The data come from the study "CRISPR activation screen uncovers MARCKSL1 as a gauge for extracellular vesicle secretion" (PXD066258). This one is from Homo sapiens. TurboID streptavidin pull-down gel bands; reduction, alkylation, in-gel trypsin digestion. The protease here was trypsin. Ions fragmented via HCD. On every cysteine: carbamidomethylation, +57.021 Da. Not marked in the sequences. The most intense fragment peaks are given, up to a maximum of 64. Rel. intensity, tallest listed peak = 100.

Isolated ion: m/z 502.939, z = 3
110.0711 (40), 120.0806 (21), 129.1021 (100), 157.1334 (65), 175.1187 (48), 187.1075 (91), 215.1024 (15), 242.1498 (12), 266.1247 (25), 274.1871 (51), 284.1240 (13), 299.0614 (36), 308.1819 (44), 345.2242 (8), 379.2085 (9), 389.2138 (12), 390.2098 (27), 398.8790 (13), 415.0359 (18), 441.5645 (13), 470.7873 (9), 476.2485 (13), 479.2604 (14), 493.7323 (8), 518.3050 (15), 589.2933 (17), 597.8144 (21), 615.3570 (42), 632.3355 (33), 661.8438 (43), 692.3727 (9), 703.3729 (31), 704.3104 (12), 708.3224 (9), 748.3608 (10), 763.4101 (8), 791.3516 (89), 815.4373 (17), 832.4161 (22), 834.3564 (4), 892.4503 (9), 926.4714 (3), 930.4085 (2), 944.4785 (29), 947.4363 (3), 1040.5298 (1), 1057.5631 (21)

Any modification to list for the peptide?
The answer is no.

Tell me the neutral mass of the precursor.
It comes to 1505.795 Da, via (m/z − 1.00728) × 3.

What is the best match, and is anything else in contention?
ALGAHLEAEPKSQR
Conf.: high, 99%

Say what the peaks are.
110.0711 = immonium H, 157.1334 = a2, 175.1187 = y1, 242.1498 = b3, 266.1247 = GAH internal, 308.1819 = y5(2+), 379.2085 = LGAH internal, 390.2098 = y3, 441.5645 = y12(3+), 479.2604 = y13(3+), 518.3050 = y4, 597.8144 = y10(2+), 615.3570 = y5, 661.8438 = y12(2+), 692.3727 = b7, 763.4101 = b8, 815.4373 = y7, 892.4503 = b9, 926.4714 = y8-H2O, 944.4785 = y8, 1040.5298 = y9-NH3, 1057.5631 = y9